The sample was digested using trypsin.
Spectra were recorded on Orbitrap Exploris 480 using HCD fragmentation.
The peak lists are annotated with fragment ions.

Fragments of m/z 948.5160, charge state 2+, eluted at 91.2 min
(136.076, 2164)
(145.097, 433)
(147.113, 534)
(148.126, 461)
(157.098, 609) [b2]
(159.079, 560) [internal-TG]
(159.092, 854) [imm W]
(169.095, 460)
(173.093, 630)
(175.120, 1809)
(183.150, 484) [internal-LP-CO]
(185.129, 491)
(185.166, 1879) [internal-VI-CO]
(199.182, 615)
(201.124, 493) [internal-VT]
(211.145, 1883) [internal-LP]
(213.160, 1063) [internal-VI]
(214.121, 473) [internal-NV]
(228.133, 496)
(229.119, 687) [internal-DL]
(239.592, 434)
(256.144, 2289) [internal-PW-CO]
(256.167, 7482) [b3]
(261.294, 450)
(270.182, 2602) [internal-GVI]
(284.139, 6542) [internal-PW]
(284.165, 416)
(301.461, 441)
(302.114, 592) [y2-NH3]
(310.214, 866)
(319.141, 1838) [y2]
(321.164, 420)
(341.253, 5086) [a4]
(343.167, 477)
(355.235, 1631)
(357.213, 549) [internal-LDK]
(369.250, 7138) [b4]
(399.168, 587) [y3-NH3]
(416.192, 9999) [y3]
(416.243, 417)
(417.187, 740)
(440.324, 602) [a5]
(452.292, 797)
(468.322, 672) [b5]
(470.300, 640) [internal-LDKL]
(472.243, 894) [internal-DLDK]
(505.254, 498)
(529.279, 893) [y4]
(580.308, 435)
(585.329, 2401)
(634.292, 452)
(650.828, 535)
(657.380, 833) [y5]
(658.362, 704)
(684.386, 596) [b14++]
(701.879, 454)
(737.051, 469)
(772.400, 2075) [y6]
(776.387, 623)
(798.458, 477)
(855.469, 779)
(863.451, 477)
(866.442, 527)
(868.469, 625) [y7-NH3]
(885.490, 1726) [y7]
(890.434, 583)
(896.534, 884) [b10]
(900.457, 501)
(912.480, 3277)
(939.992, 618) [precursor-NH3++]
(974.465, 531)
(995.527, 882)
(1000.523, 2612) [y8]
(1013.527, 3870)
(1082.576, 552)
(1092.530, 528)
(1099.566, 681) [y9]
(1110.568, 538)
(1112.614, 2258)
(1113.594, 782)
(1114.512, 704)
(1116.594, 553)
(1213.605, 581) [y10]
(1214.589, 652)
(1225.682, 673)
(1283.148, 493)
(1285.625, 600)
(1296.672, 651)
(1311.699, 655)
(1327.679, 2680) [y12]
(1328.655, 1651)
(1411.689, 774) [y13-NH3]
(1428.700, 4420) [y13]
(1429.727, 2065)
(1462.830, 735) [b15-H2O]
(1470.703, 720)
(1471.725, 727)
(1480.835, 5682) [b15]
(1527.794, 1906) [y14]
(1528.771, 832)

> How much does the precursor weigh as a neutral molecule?
Evaluating 2 × (m/z − 1.00728) gives 1895.017 Da.

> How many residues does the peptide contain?
It has 18 residues.

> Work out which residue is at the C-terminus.
N, that is, asparagine.

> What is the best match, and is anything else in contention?
VGVIVTGGNVDLDKLPWN
Confidence in the match: 0.99